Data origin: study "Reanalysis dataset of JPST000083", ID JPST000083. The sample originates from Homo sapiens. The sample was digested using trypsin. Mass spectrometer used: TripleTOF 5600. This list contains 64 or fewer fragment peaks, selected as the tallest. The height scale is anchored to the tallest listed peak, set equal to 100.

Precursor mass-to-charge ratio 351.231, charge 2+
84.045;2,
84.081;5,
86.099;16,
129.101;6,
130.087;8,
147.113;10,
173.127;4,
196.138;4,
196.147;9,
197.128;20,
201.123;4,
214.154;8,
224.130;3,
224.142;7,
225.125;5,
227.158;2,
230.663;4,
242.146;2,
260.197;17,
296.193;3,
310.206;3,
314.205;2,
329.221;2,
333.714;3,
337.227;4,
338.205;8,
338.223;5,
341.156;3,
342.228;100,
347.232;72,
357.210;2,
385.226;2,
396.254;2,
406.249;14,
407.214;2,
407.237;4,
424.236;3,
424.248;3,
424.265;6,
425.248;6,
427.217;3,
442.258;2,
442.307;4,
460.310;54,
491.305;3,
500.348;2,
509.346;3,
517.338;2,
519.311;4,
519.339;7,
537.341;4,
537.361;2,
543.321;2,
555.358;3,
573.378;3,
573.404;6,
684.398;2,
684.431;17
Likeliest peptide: LAGLSLK (confidence 0.95)
Modifications: none; Molecular formula: C32H60N8O9; Theoretical neutral mass: 700.4483 Da; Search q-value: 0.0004; Residues whose order the peaks leave open: L1-A2
Identified fragments:
84.045;2 ?,
84.081;5 immonium K-NH3,
86.099;16 immonium L/I,
129.101;6 y1-H2O+,
130.087;8 y1-NH3+,
147.113;10 y1+,
173.127;4 ?,
196.138;4 ?,
196.147;9 ?,
197.128;20 ?,
201.123;4 int(LS),
214.154;8 a3+,
224.130;3 ?,
224.142;7 b3-H2O+,
225.125;5 ?,
227.158;2 ?,
230.663;4 y4++,
242.146;2 b3+,
260.197;17 y2+,
296.193;3 ?,
310.206;3 ?,
314.205;2 int(LSL),
329.221;2 y3-H2O+,
333.714;3 ?,
337.227;4 b4-H2O+,
338.205;8 ?,
338.223;5 ?,
341.156;3 ?,
342.228;100 precursor-H2O++,
347.232;72 y3+,
357.210;2 ?,
385.226;2 ?,
396.254;2 ?,
406.249;14 ?,
407.214;2 ?,
407.237;4 ?,
424.236;3 ?,
424.248;3 b5-H2O+,
424.265;6 ?,
425.248;6 ?,
427.217;3 ?,
442.258;2 b5+,
442.307;4 y4-H2O+,
460.310;54 y4+,
491.305;3 ?,
500.348;2 ?,
509.346;3 ?,
517.338;2 y5+,
519.311;4 ?,
519.339;7 ?,
537.341;4 b6-H2O+,
537.361;2 ?,
543.321;2 ?,
555.358;3 b6+,
573.378;3 ?,
573.404;6 ?,
684.398;2 ?,
684.431;17 ?